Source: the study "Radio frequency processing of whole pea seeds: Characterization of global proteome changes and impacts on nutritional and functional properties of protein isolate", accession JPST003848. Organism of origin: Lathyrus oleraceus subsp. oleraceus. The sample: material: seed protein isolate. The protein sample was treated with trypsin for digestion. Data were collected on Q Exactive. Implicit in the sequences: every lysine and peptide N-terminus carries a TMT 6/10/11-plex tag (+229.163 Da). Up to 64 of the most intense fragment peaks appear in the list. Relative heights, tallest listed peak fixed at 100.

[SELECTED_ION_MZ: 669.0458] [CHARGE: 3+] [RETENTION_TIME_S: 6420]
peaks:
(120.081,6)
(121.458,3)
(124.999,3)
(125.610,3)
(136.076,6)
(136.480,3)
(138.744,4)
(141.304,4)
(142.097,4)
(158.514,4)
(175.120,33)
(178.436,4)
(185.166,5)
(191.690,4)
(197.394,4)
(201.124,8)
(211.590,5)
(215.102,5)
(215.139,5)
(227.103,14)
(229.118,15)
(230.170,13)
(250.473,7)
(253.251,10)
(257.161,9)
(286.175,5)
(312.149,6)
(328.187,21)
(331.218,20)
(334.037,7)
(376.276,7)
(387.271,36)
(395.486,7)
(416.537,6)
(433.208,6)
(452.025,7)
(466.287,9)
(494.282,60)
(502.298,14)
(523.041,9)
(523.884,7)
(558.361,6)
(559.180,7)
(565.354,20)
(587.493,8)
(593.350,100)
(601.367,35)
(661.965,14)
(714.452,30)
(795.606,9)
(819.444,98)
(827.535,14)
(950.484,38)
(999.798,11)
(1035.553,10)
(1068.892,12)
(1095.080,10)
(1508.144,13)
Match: TYVPEMVELLVDIVR (confidence 99%)
PTMs: only the fixed ones
Elemental formula: C89[13C]4H154N19[15N]O26S
Explained intensity: 71%
Source protein: Complex III subunit II (KIW84_070535, A0A9D4VI25)
Position in protein: 169-183
Assignments: 136.076 = immonium Y; 175.120 = y1; 201.124 = int(VE-CO); 215.102 = int(VD); 227.103 = int(PE); 229.118 = int(VE); 230.170 = whole tag; 257.161 = y2-NH3; 328.187 = int(LVD); 331.218 = b1; 387.271 = y3; 466.287 = a2; 494.282 = b2; 502.298 = y4; 565.354 = a3; 593.350 = b3; 601.367 = y5; 714.452 = y6; 819.444 = b5; 827.535 = y7; 950.484 = b6